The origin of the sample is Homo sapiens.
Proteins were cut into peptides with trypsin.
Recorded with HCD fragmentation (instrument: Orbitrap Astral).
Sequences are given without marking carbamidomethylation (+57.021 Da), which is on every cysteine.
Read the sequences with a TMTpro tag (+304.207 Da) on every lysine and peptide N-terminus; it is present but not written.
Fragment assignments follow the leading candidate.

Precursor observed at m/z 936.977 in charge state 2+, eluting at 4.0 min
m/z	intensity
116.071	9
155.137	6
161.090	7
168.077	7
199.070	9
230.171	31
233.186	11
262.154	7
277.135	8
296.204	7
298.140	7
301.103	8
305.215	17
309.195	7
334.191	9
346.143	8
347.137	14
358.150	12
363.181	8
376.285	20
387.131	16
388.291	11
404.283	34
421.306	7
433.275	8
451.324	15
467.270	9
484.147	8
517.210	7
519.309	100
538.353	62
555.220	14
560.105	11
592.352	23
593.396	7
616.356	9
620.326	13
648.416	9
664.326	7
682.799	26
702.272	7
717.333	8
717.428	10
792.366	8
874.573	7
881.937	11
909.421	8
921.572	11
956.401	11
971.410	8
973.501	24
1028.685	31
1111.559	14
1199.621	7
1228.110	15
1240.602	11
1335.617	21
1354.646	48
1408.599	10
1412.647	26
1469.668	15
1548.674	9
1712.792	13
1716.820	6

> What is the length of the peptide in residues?
Number of residues: 11.

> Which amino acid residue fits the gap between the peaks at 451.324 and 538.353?
The distance between the peaks is 87.029, which fits the residue mass of serine (S), 87.032.

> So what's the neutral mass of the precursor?
1871.939 Da = 2 × (m/z − 1.00728).

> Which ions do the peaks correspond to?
{"intact tag": 305.215, "internal CSV": 347.137, "a1": 376.285, "internal PEC": 387.131, "b1": 404.283, "y1": 451.324, "b2": 519.309, "y2": 538.353, "b3": 616.356, "internal PECSVE": 702.272, "b9": 1335.617, "y9": 1354.646, "y10": 1469.668}

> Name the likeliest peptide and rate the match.
VDPECSVEDSK (0.95)

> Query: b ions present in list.
b1, b2, b3 and b9.

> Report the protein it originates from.
Protein AHNAK2 (AHNAK2, Q8IVF2), residues 4975 to 4985.

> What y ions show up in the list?
y1, y2, y9 and y10.